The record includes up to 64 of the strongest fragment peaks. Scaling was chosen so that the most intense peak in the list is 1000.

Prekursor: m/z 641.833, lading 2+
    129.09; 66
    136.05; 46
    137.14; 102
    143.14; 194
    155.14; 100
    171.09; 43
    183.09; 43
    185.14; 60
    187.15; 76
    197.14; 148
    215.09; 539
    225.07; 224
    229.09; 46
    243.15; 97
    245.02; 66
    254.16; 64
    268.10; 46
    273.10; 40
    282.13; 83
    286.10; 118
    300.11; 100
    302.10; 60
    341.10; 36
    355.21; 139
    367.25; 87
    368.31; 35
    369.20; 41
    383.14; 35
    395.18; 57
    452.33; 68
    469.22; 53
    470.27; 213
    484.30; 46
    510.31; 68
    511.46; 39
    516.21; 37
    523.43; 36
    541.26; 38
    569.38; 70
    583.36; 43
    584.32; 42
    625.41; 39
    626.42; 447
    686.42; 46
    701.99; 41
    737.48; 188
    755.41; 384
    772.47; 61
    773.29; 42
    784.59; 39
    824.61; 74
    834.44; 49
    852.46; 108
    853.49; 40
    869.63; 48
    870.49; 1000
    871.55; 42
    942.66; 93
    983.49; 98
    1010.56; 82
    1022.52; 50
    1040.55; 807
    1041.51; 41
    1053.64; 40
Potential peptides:
* ELGLDEGVDSLK[Label:13C(6)15N(2)] | high
Modifications: a heavy SILAC label on K12; Share of listed intensity explained: 68%; Protein: DnaJ homolog subfamily C member 9 (DNAJC9, Q8WXX5)
Peak identities: 137.14 = y1-H2O, 155.14 = y1, 215.09 = a2, 225.07 = b2-H2O, 243.15 = b2, 268.10 = y2, 282.13 = b3-H2O, 300.11 = b3, 355.21 = y3, 395.18 = b4-H2O, 452.33 = y4-H2O, 470.27 = y4, 510.31 = b5-H2O, 569.38 = y5, 626.42 = y6, 737.48 = y7-H2O, 755.41 = y7, 852.46 = y8-H2O, 870.49 = y8, 871.55 = y8 isotope, 983.49 = y9, 1022.52 = y10-H2O, 1040.55 = y10, 1041.51 = y10 isotope

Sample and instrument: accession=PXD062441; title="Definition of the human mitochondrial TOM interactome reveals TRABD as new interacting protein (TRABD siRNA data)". The sample was prepared from Homo sapiens. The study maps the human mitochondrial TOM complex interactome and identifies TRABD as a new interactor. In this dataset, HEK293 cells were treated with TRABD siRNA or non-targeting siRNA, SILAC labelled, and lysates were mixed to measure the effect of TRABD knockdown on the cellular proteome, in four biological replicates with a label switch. Sample conditions: strain: HEK293 Flp-In T-REx; material: whole cell lysate; medium: SILAC DMEM high glucose with 10% dialyzed FBS; time: 72 h after siRNA transfection; silac mix: TRABD siRNA versus non-targeting siRNA. Enzyme used for proteolysis: trypsin. Peptides were fragmented with HCD and the spectra were recorded on Orbitrap Ascend. Fragment m/z values are accurate only to about 0.5.